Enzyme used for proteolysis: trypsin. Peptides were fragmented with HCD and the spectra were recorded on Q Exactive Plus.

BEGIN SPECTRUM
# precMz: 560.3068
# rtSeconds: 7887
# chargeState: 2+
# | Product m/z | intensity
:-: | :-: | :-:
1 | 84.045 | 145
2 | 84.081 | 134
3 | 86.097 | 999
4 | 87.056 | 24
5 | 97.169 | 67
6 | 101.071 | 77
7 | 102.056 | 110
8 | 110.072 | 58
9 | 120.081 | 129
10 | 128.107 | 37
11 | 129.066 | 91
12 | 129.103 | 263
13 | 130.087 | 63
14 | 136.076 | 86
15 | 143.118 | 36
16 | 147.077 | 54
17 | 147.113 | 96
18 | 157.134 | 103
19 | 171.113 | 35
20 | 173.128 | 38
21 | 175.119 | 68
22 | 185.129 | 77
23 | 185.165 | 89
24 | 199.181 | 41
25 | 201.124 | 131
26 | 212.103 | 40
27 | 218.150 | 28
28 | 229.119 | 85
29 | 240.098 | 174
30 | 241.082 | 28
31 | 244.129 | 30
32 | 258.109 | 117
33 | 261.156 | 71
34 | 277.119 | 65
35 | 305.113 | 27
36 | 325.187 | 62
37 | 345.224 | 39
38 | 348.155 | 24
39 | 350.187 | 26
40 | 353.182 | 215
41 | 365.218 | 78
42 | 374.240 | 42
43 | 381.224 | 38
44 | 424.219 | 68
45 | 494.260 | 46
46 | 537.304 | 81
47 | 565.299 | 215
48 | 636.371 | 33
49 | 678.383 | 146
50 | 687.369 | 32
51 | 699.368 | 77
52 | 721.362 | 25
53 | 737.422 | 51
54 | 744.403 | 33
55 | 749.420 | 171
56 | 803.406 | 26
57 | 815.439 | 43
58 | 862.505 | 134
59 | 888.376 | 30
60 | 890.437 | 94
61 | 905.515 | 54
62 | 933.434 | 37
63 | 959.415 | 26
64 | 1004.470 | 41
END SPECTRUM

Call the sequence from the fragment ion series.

For the precursor at m/z 560.3068 in charge state 2+, the neutral mass is 1118.599 Da.

y ladder as read from the C-terminus, with water plus a proton (19.018) as the base:
y1 147.113: +128.095 = K
y2 218.150: +71.037 = A
y3 365.218: +147.068 = F
y4 494.260: +129.042 = E
y5 565.299: +71.039 = A
y6 678.383: +113.084 = L/I
y7 749.420: +71.037 = A
y8 862.505: +113.085 = L/I
What remains between the final y ion and the whole peptide (MH+)? 257.10 = maybe A + W, or E + Q; order not shown

These steps get as far as <257.10>LALAEFAK, leaving the gaps open. Leu and Ile weigh the same, so both are written L.

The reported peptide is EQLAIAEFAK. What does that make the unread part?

The gap of 257.10 is EQ, calculated 257.101.
The peptide's calculated mass is 1118.597 Da.

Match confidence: 99%
Fragment annotation:
* 84.045 = Imm-E-H2O
* 84.081 = Imm-K-NH3
* 86.097 = Imm-L/I
* 101.071 = Imm-Q
* 102.056 = a1
* 120.081 = Imm-F
* 129.103 = y1-H2O
* 130.087 = y1-NH3
* 147.113 = y1
* 157.134 = internal LA-CO
* 185.129 = internal LA
* 201.124 = y2-NH3
* 218.150 = y2
* 240.098 = b2-H2O
* 241.082 = b2-NH3
* 258.109 = b2
* 277.119 = internal EF
* 348.155 = internal AEF
* 353.182 = b3-H2O
* 365.218 = y3
* 424.219 = b4-H2O
* 494.260 = y4
* 537.304 = b5-H2O
* 565.299 = y5
* 678.383 = y6
* 749.420 = y7
* 862.505 = y8